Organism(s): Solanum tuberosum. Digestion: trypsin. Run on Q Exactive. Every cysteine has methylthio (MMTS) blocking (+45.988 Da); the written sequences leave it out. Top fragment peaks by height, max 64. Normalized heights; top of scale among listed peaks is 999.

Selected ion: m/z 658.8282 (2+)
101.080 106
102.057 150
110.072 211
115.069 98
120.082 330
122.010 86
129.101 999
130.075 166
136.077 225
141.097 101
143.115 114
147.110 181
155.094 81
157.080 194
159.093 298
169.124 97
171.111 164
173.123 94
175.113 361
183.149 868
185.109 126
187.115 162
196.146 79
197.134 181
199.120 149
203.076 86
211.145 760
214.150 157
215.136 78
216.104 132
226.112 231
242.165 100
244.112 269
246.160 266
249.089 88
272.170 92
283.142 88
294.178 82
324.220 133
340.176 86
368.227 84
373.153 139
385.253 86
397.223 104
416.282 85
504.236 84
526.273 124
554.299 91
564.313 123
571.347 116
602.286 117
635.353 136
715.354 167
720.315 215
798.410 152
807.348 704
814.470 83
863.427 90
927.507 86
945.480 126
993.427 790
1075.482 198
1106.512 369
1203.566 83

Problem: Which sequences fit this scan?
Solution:
1) LPLWSSEEEAR (confidence 99%)

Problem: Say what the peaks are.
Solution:
246.160	y2 +AR
504.236	y4 +EE
720.315	y6 +SE
807.348	y7 +S
993.427	y8 +W
1106.512	y9 +L
1203.566	y10 +P
602.286	y10^2+
211.145	b2 +LP
183.149	a2
397.223	int. PLW
159.093	imm. W